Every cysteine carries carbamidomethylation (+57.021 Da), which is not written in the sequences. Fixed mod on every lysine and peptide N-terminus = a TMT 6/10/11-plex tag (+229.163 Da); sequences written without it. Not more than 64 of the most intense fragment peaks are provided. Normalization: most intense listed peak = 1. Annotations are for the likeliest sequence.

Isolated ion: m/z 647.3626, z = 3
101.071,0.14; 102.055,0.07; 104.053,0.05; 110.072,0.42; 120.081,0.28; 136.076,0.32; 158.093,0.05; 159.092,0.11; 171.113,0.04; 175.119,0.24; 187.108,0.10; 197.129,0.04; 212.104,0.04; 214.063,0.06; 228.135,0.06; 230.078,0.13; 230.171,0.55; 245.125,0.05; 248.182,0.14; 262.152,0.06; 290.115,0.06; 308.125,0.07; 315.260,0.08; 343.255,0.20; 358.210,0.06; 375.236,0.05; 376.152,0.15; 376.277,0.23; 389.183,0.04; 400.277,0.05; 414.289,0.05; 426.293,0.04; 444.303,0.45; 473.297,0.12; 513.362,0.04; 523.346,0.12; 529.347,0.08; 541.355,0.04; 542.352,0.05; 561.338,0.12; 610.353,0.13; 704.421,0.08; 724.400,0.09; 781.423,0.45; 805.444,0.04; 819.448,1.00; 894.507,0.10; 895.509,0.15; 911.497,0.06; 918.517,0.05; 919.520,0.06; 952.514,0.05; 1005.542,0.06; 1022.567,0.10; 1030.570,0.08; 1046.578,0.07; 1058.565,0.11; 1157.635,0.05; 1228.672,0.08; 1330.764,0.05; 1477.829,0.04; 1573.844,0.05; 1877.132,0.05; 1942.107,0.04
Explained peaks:
y_1 +R	175.119
y_2 +S	262.152
y_3 +L	375.236
y_5 +SV	561.338
y_6 +Y	724.400
y_7 +G	781.423
y_8 +L	894.507
y_9 +Q	1022.567
b_1 +I	343.255
b_2 +T	444.303
b_3 +P	541.355
b_4 +Y	704.421
b_5 +D	819.448
b_6 +V	918.517
b_7 +Q	1046.578
y_1-NH3	158.093
y_2-NH3	245.125
y_3-NH3	358.210
y_9-NH3	1005.542
b_2-H2O	426.293
b_3-H2O	523.346
a_1	315.260
a_3	513.362
internal-LG	171.113
internal-SV	187.108
internal-VQ	228.135
internal-GYS-H2O	290.115
internal-GYS	308.125
internal-PYD	376.152
immonium Q	101.071
immonium Y	136.076
cleaved tag	230.171
Peptide: ITPYDVQLGYSVLSR
ID confidence: near certain, 99%
PTMs: only the fixed ones
Chemical formula: C86[13C]4H143N20[15N]O26
Calculated mass: 1939.0618 Da
Precursor error: +2.2 ppm
Share of listed intensity explained: 63%
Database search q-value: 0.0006
Residues the ladder does not order: S11-V12

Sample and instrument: This one is from Homo sapiens. Conditions of this sample: strain: iPSC line with NKX2-1 GFP and SFTPC tdTomato reporters; material: iPSC-derived alveolar epithelial type 2 cells; genotype: doxycycline-inducible KRAS G12D in AAVS1; extract: whole proteome; tmt mix: doxycycline vs vehicle. Proteolysis: trypsin. The instrument used was Q Exactive HF-X. These are deconvoluted peaks, so an ion of higher charge, the precursor included, can appear at its 1+ m/z.